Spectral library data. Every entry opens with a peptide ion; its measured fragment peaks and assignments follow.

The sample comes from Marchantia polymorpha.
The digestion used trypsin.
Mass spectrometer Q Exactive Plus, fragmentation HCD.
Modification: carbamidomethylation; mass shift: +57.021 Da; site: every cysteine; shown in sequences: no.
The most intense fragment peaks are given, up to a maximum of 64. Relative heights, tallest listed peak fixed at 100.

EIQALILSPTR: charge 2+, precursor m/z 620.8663
101.07 ... 27 <imm. Q>
102.06 ... 4 <a1>
120.08 ... 3
129.07 ... 6
136.07 ... 2
171.11 ... 2
172.11 ... 4 <internal-QA-CO>
175.12 ... 7 <y1>
182.09 ... 2
185.13 ... 3 <internal-AL>
197.13 ... 18
199.18 ... 2 <internal-LI-CO>
200.10 ... 11 <internal-QA>
215.14 ... 50 <a2>
225.12 ... 20 <b2-H2O>
227.17 ... 2 <internal-LI>
242.15 ... 9 <internal-IQ>
243.13 ... 11 <b2>
296.16 ... 2
298.21 ... 2 <internal-ALI>
313.19 ... 12 <internal-IQA>
314.17 ... 4
325.19 ... 3
341.18 ... 7
353.18 ... 61 <b3-H2O>
356.19 ... 7 <y3-NH3>
371.19 ... 20 <b3>
373.22 ... 24 <y3>
379.20 ... 2
381.25 ... 4
396.22 ... 3
407.19 ... 2
409.24 ... 7
424.22 ... 42 <b4-H2O>
425.22 ... 4
426.27 ... 4 <internal-IQAL>
427.26 ... 4 <y8-NH3++>
442.23 ... 29 <b4>
443.23 ... 5 <y4-NH3>
460.25 ... 63 <y4>
490.80 ... 27 <y9-H2O++>
508.29 ... 4
510.29 ... 2
520.28 ... 2
522.33 ... 2
527.31 ... 4 <a5>
537.30 ... 14 <b5-H2O>
538.29 ... 3
555.31 ... 16 <b5>
573.33 ... 96 <y5>
637.33 ... 4
650.38 ... 3 <b6-H2O>
668.40 ... 7 <b6>
686.42 ... 100 <y6>
738.37 ... 3
799.50 ... 63 <y7>
809.42 ... 7
870.54 ... 69 <y8>
922.49 ... 2
980.58 ... 2 <y9-H2O>
981.57 ... 6 <y9-NH3>
998.40 ... 2
998.60 ... 35 <y9>
1065.95 ... 2
Confidence: 99%

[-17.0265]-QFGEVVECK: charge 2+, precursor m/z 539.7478
102.06 ... 24 <imm. E>
116.07 ... 2
120.08 ... 13 <imm. F>
129.10 ... 12 <y1-H2O>
130.05 ... 6
130.09 ... 7 <y1-NH3>
133.04 ... 4 <imm. C(cam)>
136.08 ... 10
141.07 ... 3
147.11 ... 16 <y1>
159.08 ... 9 <internal-GE-CO>
170.04 ... 15
171.15 ... 5 <internal-VV-CO>
183.11 ... 6
183.15 ... 3
187.07 ... 100 <internal-GE>
187.14 ... 5
189.09 ... 2
199.14 ... 5 <internal-VV>
201.12 ... 6 <internal-EV-CO>
211.11 ... 2 <internal-EV-H2O>
215.14 ... 3
229.12 ... 6 <internal-EV>
231.11 ... 24 <a2>
240.13 ... 11
259.11 ... 25 <b2>
268.13 ... 3 <y4++>
284.16 ... 4
286.14 ... 12 <internal-GEV>
288.13 ... 5 <a3>
289.13 ... 6 <y2-H2O>
290.08 ... 5 <internal-EC>
290.12 ... 4 <y2-NH3>
300.06 ... 3
301.06 ... 4
303.18 ... 3
307.14 ... 62 <y2>
316.13 ... 7 <b3>
328.19 ... 2 <internal-EVV>
334.14 ... 2 <internal-FGE>
389.15 ... 4 <internal-VEC>
401.69 ... 2 <y7-H2O++>
416.26 ... 4
417.18 ... 6 <a4>
418.17 ... 35 <y3-H2O>
436.13 ... 2
436.19 ... 31 <y3>
445.17 ... 28 <b4>
498.23 ... 5
515.33 ... 3
516.24 ... 5 <a5>
526.23 ... 2 <b5-H2O>
535.17 ... 3
535.25 ... 61 <y4>
544.24 ... 6 <b5>
630.36 ... 10
634.32 ... 48 <y5>
713.39 ... 4
745.35 ... 3 <y6-H2O>
763.36 ... 3 <y6>
777.40 ... 6
802.37 ... 3 <y7-H2O>
820.39 ... 9 <y7>
886.38 ... 3
Confidence: 99%

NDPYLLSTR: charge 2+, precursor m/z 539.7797
120.08 ... 7
126.05 ... 5
129.10 ... 29
130.09 ... 10
136.08 ... 56 <imm. Y>
143.12 ... 6
147.11 ... 17
158.09 ... 5 <y1-NH3>
171.11 ... 4
173.13 ... 7
175.12 ... 16 <y1>
184.07 ... 13
185.05 ... 7
185.09 ... 4
197.13 ... 8
199.18 ... 30
201.12 ... 6
202.08 ... 14 <a2>
213.05 ... 4 <b2-NH3>
217.14 ... 7
224.10 ... 8
226.15 ... 5
227.17 ... 9
230.08 ... 18 <b2>
233.13 ... 28
244.16 ... 45
249.16 ... 62
249.18 ... 5
261.12 ... 20
277.15 ... 34
300.06 ... 5
301.06 ... 9
309.16 ... 5
315.20 ... 10
327.13 ... 5 <b3>
331.21 ... 7
337.15 ... 6
343.23 ... 5
363.20 ... 13 <y3>
374.21 ... 10 <internal-PYL>
377.71 ... 16
418.03 ... 4
425.25 ... 39 <y7++>
426.23 ... 100
440.29 ... 6
460.25 ... 5
467.22 ... 5
476.28 ... 30 <y4>
492.22 ... 4
537.26 ... 12
588.31 ... 11
589.37 ... 34 <y5>
629.36 ... 9
689.36 ... 48
705.36 ... 8
741.43 ... 4
752.43 ... 26 <y6>
754.41 ... 22
802.44 ... 66
818.46 ... 4
849.48 ... 60 <y7>
851.46 ... 18
965.49 ... 12
974.48 ... 5
Confidence: 99%